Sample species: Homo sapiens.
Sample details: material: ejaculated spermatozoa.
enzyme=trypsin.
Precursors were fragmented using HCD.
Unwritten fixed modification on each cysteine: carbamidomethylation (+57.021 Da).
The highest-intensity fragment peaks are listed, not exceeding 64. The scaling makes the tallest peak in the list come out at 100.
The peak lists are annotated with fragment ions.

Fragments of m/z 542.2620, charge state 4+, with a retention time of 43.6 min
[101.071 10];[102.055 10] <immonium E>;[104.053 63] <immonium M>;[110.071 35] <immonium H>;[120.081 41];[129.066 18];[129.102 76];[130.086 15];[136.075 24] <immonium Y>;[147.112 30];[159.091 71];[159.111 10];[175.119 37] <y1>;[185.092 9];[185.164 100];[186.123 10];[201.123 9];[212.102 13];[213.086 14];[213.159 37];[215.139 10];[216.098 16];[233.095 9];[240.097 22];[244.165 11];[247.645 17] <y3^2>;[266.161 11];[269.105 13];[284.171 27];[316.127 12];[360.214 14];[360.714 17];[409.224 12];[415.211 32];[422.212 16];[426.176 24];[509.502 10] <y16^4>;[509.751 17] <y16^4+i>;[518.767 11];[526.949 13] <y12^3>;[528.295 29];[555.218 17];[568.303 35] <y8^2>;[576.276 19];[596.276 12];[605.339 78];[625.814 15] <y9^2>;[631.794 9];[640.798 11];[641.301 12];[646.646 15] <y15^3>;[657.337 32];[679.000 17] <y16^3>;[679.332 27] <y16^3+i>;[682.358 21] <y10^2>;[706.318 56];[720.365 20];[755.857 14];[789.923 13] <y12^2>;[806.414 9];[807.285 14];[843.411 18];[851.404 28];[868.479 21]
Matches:
1) MPDEDSKIDHYVLEYRR - 99%
PTMs: none
Calculated mass: 2165.0212 Da
Precursor error: -1.0 ppm
From protein: Fibronectin type III and SPRY domain-containing protein 1 (FSD1, Q9BTV5)
Residues: 188-204
Taxon: Homo sapiens
Neutral mass: 2165.019 Da
Order not fixed by the main ion series: D3-D5, S6-K7, H10-E14, Y15-R16